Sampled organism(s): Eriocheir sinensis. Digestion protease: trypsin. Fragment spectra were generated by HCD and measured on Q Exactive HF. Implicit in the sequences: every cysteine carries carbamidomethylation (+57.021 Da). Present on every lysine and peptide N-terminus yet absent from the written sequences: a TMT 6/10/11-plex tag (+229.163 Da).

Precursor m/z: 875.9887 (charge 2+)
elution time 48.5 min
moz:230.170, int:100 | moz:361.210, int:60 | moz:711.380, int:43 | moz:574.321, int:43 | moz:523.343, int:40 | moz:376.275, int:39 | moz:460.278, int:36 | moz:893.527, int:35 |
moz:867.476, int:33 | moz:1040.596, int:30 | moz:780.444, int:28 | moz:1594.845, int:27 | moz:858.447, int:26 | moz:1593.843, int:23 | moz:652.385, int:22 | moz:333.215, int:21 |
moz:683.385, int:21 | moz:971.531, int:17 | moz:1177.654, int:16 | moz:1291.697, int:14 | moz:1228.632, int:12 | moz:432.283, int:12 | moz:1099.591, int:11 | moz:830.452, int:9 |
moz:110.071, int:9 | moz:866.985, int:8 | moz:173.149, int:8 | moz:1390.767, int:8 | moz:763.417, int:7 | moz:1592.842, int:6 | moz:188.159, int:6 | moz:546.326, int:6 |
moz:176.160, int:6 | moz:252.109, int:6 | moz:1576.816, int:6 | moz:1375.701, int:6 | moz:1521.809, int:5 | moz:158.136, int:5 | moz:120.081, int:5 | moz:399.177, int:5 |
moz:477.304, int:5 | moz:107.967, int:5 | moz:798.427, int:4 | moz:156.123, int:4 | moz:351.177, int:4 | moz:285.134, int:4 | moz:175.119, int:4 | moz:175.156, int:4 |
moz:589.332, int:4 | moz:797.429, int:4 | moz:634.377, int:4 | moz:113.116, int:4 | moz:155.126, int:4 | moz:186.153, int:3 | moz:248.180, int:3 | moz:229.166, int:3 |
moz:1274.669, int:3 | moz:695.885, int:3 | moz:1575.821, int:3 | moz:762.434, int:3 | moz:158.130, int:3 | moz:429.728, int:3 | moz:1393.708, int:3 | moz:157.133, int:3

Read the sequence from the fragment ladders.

A neutral mass of 1749.963 Da follows from the precursor at m/z 875.9887 with charge 2+.

y ladder, read from the C-terminal end, beginning with water plus a proton (19.018):
y1 376.275: +357.257 = K(+229.16)
y2 523.343: +147.068 = F
y3 652.385: +129.042 = E
y4 780.444: +128.059 = Q
y5 893.527: +113.083 = L/I
y6 1040.596: +147.069 = F
y7 1177.654: +137.058 = H
y8 1291.697: +114.043 = N
y9 1390.767: +99.070 = V
Mass difference, last y ion to MH+: 360.20 = M with the terminal +229.16

For the b series, read from the N-terminus and start from a proton (1.007):
b1 361.210: +360.203 = M with the terminal +229.16
b2 460.278: +99.068 = V
b3 574.321: +114.043 = N
b4 711.380: +137.059 = H
b5 858.447: +147.067 = F
b6 971.531: +113.084 = L/I
b7 1099.591: +128.060 = Q
b8 1228.632: +129.041 = E
b9 1375.701: +147.069 = F
MH+ minus water minus the last b ion: 357.26 = K(+229.16)

The peptide in the match is MVNHFLQEFK, at 1749.964 Da by calculation. The masses do not tell L from I, so that choice is not read from the ladders.

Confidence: firm
Ions assigned:
110.071	imm. H
120.081	imm. F
230.170	cleaved tag
252.109	int NH
285.134	int HF
333.215	a1
351.177	int VNH
361.210	b1
376.275	y1
399.177	int NHF
429.728	b5²⁺
432.283	a2
460.278	b2
523.343	y2
546.326	a3
574.321	b3
589.332	y7²⁺
634.377	y3-H2O
652.385	y3
683.385	a4
695.885	y9²⁺
711.380	b4
762.434	y4-H2O
763.417	y4-NH3
780.444	y4
830.452	a5
858.447	b5
866.985	precursor-H2O²⁺
867.476	precursor-NH3²⁺
893.527	y5
971.531	b6
1040.596	y6
1099.591	b7
1177.654	y7
1228.632	b8
1274.669	y8-NH3
1291.697	y8
1375.701	b9
1390.767	y9